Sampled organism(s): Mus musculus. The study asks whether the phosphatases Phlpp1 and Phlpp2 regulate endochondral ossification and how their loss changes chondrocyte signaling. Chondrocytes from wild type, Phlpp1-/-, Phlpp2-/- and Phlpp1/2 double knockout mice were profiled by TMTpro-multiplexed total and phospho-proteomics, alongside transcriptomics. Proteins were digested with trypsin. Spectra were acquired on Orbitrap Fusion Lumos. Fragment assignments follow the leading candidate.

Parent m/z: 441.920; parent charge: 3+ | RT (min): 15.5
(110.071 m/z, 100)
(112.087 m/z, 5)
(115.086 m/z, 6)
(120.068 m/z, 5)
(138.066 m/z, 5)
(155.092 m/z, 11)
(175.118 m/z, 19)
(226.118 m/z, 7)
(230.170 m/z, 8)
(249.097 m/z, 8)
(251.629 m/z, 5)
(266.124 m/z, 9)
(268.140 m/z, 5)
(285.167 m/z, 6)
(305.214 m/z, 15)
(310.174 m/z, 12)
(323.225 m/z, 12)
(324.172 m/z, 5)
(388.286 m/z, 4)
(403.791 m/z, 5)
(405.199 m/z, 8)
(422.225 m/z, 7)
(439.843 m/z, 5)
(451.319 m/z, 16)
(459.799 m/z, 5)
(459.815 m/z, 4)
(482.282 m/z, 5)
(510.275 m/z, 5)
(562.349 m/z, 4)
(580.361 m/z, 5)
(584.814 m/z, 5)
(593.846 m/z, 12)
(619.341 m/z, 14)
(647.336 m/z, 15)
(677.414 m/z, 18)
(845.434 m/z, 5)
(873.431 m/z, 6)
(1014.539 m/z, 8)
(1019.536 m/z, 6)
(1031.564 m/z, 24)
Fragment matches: 110.071 -> imm(H); 112.087 -> imm(R-NH3); 226.118 -> int. PQ; 249.097 -> b2-NH3; 251.629 -> b4-NH3 2+; 266.124 -> b2; 285.167 -> int. QR; 305.214 -> tag ion; 324.172 -> b5 2+; 405.199 -> b3-NH3; 422.225 -> b3; 451.319 -> y1; 510.275 -> int. QRPQ; 562.349 -> y2-H2O; 580.361 -> y2; 593.846 -> y7 2+; 619.341 -> a5; 647.336 -> b5; 677.414 -> y3; 845.434 -> a7; 873.431 -> b7
Sequence: HQRPQPEK(+304.21)
Estimated confidence: confident
Chemical formula: C51[13C]7H95N17[15N]2O16; Monoisotopic mass: 1322.7380 Da; Cleavages seen: 6 of 7; Neutral mass: 1322.738 Da